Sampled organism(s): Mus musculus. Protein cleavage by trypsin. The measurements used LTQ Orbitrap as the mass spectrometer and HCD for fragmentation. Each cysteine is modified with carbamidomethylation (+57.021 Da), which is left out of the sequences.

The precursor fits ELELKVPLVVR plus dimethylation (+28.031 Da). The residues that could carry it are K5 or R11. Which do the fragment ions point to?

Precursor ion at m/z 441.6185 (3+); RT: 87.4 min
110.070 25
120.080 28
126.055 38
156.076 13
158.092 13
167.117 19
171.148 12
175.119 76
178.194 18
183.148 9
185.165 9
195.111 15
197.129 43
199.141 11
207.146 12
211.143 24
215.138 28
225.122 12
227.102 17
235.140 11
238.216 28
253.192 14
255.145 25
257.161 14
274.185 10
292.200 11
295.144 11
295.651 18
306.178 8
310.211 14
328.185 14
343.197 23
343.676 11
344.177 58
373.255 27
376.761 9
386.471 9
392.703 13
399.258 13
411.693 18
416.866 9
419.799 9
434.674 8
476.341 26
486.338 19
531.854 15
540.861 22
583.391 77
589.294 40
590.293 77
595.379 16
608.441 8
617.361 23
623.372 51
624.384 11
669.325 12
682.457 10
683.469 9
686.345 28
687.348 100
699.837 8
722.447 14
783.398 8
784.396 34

The observation of y1 at 175.119, y3 at 373.255 and y5 at 583.391 is consistent with K5 and inconsistent with R11. Site assignment: K5 (ELELK(me2)VPLVVR).

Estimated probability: 0.90
Peak assignments: y1-NH3 = 158.092, y1 = 175.119, a2 = 215.138, b2-H2O = 225.122, y2-NH3 = 257.161, y2 = 274.185, y5 2+ = 292.200, int(VPL) = 310.211, a3 = 344.177, y3 = 373.255, int(ELK(me2)) = 399.258, y7 2+ = 419.799, y8 2+ = 476.341, y4 = 486.338, y9-H2O 2+ = 531.854, y9 2+ = 540.861, y5 = 583.391, b5-H2O = 623.372, y6 = 682.457, b6-H2O = 722.447